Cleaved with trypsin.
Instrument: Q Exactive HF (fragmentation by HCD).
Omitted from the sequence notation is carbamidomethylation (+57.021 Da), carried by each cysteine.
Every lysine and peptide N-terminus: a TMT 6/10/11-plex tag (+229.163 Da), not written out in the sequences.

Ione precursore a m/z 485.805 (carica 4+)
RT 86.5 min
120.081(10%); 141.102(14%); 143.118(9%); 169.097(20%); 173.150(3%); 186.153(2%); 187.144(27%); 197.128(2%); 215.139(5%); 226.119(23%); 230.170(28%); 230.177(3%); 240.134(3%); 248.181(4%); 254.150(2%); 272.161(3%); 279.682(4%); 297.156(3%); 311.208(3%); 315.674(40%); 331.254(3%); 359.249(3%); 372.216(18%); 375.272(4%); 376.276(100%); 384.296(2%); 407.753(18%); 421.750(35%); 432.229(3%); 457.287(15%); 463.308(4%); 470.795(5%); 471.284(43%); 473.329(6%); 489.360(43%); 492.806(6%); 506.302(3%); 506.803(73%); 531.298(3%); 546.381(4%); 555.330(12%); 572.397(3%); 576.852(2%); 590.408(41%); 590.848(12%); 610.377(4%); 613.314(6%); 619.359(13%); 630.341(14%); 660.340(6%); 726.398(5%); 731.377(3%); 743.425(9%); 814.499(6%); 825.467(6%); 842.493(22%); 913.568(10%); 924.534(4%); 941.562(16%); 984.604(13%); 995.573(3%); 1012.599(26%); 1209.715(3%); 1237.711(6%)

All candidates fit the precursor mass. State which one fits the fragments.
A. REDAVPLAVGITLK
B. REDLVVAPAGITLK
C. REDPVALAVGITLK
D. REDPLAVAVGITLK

B, namely REDLVVAPAGITLK. Matches (b and y ions) = 8 for A, 17 for B, 8 for C and 8 for D.

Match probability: 99%
Fragment matches: y1 = 376.276, b7++ = 506.803, b6++ = 471.284, y2 = 489.360, y3 = 590.408, b3++ = 315.674, b5++ = 421.750, tag ion = 230.170, int(IT-CO) = 187.144, b7 = 1012.599, int(PAG) = 226.119, b5 = 842.493, int(AP) = 169.097, b4++ = 372.216, b6 = 941.562, int(AP-CO) = 141.102, b3 = 630.341, b10++ = 619.359, a7 = 984.604, b8++ = 555.330, b9++ = 590.848, a6 = 913.568, b4 = 743.425, b10 = 1237.711, a5 = 814.499, b5-NH3 = 825.467, b3-NH3 = 613.314, b4-NH3 = 726.398, int(IT) = 215.139, b6-NH3 = 924.534, y3-H2O = 572.397, a10 = 1209.715, int(APAG) = 297.156, b7-NH3 = 995.573, y1-NH3 = 359.249, int(GIT) = 272.161, int(APA) = 240.134, int(IT-H2O) = 197.128, int(GIT-H2O) = 254.150
Probably mixed in: SDVEAIFSK (3+), giving b2 = 432.229, y2 = 463.308, b3 = 531.298, y3 = 610.377, b4 = 660.340, b5 = 731.377